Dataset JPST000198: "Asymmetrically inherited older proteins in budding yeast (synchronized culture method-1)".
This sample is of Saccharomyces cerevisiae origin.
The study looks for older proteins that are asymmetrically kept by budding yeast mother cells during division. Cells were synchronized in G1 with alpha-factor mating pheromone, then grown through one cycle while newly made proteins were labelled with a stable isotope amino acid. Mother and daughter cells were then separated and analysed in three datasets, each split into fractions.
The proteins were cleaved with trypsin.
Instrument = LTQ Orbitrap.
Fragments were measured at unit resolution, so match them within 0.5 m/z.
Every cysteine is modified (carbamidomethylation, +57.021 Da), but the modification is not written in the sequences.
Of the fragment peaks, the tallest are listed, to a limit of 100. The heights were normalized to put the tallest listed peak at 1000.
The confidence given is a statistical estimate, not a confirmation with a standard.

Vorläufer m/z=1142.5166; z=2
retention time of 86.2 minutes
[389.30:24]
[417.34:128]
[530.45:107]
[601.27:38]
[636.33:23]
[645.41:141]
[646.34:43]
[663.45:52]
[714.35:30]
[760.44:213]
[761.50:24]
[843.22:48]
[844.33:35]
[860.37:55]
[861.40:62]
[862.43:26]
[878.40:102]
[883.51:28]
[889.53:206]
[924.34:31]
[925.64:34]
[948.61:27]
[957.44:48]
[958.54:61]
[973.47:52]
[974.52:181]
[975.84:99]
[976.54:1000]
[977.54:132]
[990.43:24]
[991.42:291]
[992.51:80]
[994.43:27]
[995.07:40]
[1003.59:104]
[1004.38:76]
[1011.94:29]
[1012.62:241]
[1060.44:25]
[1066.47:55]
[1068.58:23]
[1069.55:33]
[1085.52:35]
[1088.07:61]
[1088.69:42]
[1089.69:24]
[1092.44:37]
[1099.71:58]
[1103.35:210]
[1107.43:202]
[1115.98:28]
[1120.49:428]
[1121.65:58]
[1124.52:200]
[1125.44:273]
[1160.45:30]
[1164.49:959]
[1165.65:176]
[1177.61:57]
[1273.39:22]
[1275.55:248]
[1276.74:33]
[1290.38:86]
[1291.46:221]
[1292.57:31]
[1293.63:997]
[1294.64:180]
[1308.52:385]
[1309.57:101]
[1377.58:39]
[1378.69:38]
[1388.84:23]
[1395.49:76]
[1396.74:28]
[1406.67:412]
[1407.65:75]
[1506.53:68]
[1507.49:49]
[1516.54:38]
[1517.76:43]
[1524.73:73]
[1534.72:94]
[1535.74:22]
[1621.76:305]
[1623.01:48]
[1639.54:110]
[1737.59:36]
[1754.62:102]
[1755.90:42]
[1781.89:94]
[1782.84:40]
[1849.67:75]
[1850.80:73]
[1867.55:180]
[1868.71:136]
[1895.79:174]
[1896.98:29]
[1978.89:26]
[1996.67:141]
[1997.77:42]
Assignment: FIQNCSQIEGMSEDDIELR
Confidence: 99%
Competing matches: none close
Calculated mass: 2283.0147 Da
Explained intensity: 78%
Cleavages seen: 16 of 18
From protein: Importin subunit beta-4 (KAP123, P40069)
Neutral mass: 2283.019 Da
Stretches of unproven order: F1-I2, L18-R19
Fragment annotation: 417.34 [y(3)+], 530.45 [y(4)+], 645.41 [y(5)+], 760.44 [y(6)+], 889.53 [y(7)+], 976.54 [y(8)+], 1107.43 [y(9)+], 1164.49 [y(10)+], 1293.63 [y(11)+], 1406.67 [y(12)+], 1534.72 [y(13)+], 1621.76 [y(14)+], 1781.89 [y(15)+], 1895.79 [y(16)+], 1012.62 [y(17)++], 389.30 [b(3)+], 878.40 [b(7)+], 991.42 [b(8)+], 1120.49 [b(9)+], 1177.61 [b(10)+], 1308.52 [b(11)+], 1395.49 [b(12)+], 1524.73 [b(13)+], 1639.54 [b(14)+], 1754.62 [b(15)+], 1996.67 [b(17)+], 1275.55 [y(11)-H2O+], 1517.76 [y(13)-NH3+], 1003.59 [y(17)-H2O++], 860.37 [b(7)-H2O+], 861.40 [b(7)-NH3+], 973.47 [b(8)-H2O+], 974.52 [b(8)-NH3+], 1160.45 [b(10)-NH3+], 1291.46 [b(11)-NH3+], 1377.58 [b(12)-H2O+], 1506.53 [b(13)-H2O+], 1737.59 [b(15)-NH3+], 1849.67 [b(16)-H2O+], 1978.89 [b(17)-H2O+], 761.50 [y(6)+ iso1], 862.43 [b(7)-NH3+ iso1], 977.54 [y(8)+ iso1], 992.51 [b(8)+ iso1], 1121.65 [b(9)+ iso1], 1165.65 [y(10)+ iso1], 1276.74 [y(11)-H2O+ iso1], 1292.57 [b(11)-NH3+ iso1], 1294.64 [y(11)+ iso1], 1309.57 [b(11)+ iso1], 1407.65 [y(12)+ iso1], 1507.49 [b(13)-H2O+ iso1], 1535.74 [y(13)+ iso1], 1782.84 [y(15)+ iso1], 1896.98 [y(16)+ iso1], 1997.77 [b(17)+ iso1]